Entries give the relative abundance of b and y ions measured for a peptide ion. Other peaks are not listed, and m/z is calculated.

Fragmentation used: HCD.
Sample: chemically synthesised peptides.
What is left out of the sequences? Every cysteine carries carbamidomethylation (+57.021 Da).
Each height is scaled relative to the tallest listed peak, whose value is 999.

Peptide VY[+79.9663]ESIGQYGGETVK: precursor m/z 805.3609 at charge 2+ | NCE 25
1) 147.113(50) y1
2) 246.181(10) y2
3) 343.105(400) b2
4) 347.229(50) y3
5) 472.148(320) b3
6) 533.293(50) y5
7) 559.180(260) b4
8) 590.314(190) y6
9) 672.264(80) b5
10) 729.286(30) b6
11) 753.378(310) y7
12) 755.827(40) y13^2
13) 857.344(60) b7
14) 881.436(90) y8
15) 938.458(999) y9
16) 1020.407(30) b8
17) 1051.542(170) y10
18) 1138.574(290) y11
19) 1267.616(250) y12
20) 1510.646(30) y13

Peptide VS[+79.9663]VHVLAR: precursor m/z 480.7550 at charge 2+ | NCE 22
1) 175.119(140) y1
2) 246.156(170) y2
3) 267.074(70) b2
4) 298.187(849) y5^2
5) 347.722(460) y6^2
6) 359.240(529) y3
7) 458.309(999) y4
8) 595.367(919) y5
9) 602.270(70) b5
10) 694.436(120) y6

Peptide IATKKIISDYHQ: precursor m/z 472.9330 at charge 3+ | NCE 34
1) 147.076(519) y1
2) 185.128(509) b2
3) 284.135(889) y2
4) 286.176(50) b3
5) 328.229(50) b6^2
6) 414.271(50) b4
7) 447.199(649) y3
8) 502.264(160) y8^2
9) 542.366(470) b5
10) 562.226(220) y4
11) 566.311(200) y9^2
12) 616.835(190) y10^2
13) 635.861(30) b11^2
14) 649.258(999) y5
15) 652.354(480) y11^2
16) 655.450(370) b6
17) 762.342(759) y6
18) 875.426(569) y7
19) 1003.521(410) y8
20) 1131.616(50) y9
21) 1133.656(50) b10

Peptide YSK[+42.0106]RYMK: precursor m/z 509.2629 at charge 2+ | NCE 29
1) 147.113(729) y1
2) 251.103(180) b2
3) 278.153(220) y2
4) 370.690(130) b5^2
5) 384.215(150) y5^2
6) 421.208(20) b3
7) 427.731(889) y6^2
8) 436.210(70) b6^2
9) 441.217(60) y3
10) 577.309(240) b4
11) 597.318(160) y4
12) 740.373(320) b5
13) 767.423(500) y5
14) 854.455(999) y6
15) 871.413(779) b6

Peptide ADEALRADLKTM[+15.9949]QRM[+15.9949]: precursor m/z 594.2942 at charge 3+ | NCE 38
1) 166.053(220) y1
2) 187.071(350) b2
3) 316.114(180) b3
4) 322.154(30) y2
5) 349.652(20) y5^2
6) 387.151(70) b4
7) 413.699(80) y6^2
8) 450.213(120) y3
9) 470.241(100) y7^2
10) 500.235(10) b5
11) 542.293(20) b10^2
12) 563.273(10) y9^2
13) 592.817(60) b11^2
14) 597.248(70) y4
15) 656.336(340) b6
16) 697.866(20) y11^2
17) 698.296(230) y5
18) 727.373(30) b7
19) 733.384(50) y12^2
20) 797.906(50) y13^2
21) 826.391(40) y6
22) 842.400(999) b8
23) 855.419(30) y14^2
24) 939.475(10) y7
25) 955.484(160) b9
26) 1083.579(70) b10

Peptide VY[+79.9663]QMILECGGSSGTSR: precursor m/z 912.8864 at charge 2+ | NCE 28
1) 175.119(50) y1
2) 343.105(200) b2
3) 471.164(679) b3
4) 507.252(20) y5
5) 594.284(40) y6
6) 602.204(410) b4
7) 651.306(50) y7
8) 708.327(210) y8
9) 715.288(220) b5
10) 828.373(30) b6
11) 868.358(420) y9
12) 957.415(30) b7
13) 997.400(649) y10
14) 1110.484(999) y11
15) 1223.568(350) y12
16) 1354.609(230) y13
17) 1482.667(80) y14

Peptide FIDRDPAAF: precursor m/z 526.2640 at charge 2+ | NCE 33
1) 166.086(999) y1
2) 237.123(320) y2
3) 261.160(30) b2
4) 324.161(90) b5^2
5) 372.687(70) b6^2
6) 405.213(30) y4
7) 408.206(30) b7^2
8) 532.288(50) b4
9) 647.315(310) b5
10) 676.341(70) y6
11) 744.367(90) b6
12) 791.368(410) y7
13) 815.405(739) b7
14) 886.442(599) b8
15) 904.452(20) y8

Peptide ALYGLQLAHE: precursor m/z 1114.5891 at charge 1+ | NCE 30
1) 185.128(40) b2
2) 285.119(999) y2
3) 348.192(70) b3
4) 356.156(440) y3
5) 405.213(400) b4
6) 469.241(370) y4
7) 518.297(400) b5
8) 597.299(240) y5
9) 646.356(490) b6
10) 710.383(100) y6
11) 759.440(370) b7
12) 767.405(180) y7
13) 830.477(260) b8
14) 930.468(250) y8
15) 967.536(390) b9

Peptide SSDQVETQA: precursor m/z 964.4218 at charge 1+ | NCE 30
1) 175.071(80) b2
2) 218.114(180) y2
3) 290.098(190) b3
4) 319.161(140) y3
5) 418.157(999) b4
6) 448.204(90) y4
7) 517.225(659) b5
8) 646.268(320) b6
9) 747.316(150) b7